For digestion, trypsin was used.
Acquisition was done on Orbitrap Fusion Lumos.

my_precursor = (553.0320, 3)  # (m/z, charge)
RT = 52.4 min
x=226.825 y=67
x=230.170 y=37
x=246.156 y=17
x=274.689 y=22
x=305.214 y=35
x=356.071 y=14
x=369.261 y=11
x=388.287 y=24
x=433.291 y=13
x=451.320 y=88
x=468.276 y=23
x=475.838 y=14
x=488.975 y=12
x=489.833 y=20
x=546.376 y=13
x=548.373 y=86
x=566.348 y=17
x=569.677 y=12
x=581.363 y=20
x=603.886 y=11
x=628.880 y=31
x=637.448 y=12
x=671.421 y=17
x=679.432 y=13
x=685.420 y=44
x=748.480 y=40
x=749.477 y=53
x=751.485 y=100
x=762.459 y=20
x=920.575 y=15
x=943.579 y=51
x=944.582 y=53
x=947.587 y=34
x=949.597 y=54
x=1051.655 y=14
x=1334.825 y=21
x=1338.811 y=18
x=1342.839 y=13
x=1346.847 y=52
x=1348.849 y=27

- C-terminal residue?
  Lysine, K.

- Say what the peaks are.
  y1 at 451.320, y2 at 566.348, y3 at 679.432, y6 at 920.575, b1^2+ at 369.261, b3^2+ at 433.291, b4^2+ at 489.833, b5^2+ at 546.376, b6^2+ at 603.886, intact tag at 305.214

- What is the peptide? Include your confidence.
  (tmtpro)-K(tmtpro)GALLDK(tmtpro), probability 95%

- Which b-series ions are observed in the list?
  b1, b3, b4, b5 and b6.

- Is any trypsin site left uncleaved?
  1 in total, after K1.

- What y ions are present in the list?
  y1, y2, y3 and y6.